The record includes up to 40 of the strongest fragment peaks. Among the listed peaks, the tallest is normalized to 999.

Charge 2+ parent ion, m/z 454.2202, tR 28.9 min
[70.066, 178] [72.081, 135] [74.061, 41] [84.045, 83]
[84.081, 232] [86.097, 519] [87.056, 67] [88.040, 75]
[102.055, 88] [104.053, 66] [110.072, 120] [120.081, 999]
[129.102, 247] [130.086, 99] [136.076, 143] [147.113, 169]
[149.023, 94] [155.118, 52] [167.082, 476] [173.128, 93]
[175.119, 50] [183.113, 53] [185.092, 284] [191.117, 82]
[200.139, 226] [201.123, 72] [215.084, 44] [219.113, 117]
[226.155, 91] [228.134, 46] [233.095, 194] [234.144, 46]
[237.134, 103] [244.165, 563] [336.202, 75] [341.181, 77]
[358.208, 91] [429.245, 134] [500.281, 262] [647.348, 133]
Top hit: EMFAANPK (99%)
Modified residues: none
Calculated mass: 906.4269 Da
Precursor mass error: -1.2 ppm
Intensity explained: 59%
Bonds covered: 6 of 7
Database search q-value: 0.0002
Protein: Glucose-6-phosphate isomerase (G4VPH5)
Taxon: Schistosoma mansoni
Peak annotations: 70.07: P immonium | 84.05: E-H2O immonium | 84.08: K-NH3 immonium | 87.06: N immonium | 102.06: a1+ | 104.05: M immonium | 120.08: F immonium | 129.10: y1-H2O+ | 130.09: y1-NH3+ | 147.11: y1+ | 191.12: FA-CO internal | 219.11: FA internal | 226.16: y2-H2O+ | 233.10: a2+ | 244.17: y2+ | 341.18: y3-NH3+ | 358.21: y3+ | 429.25: y4+ | 500.28: y5+ | 647.35: y6+

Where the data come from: Sample organism: Schistosoma mansoni. Recorded for this sample: material: male posterior third (back end); time: adult, 45 days after mouse infection; sex: male. Digested with trypsin.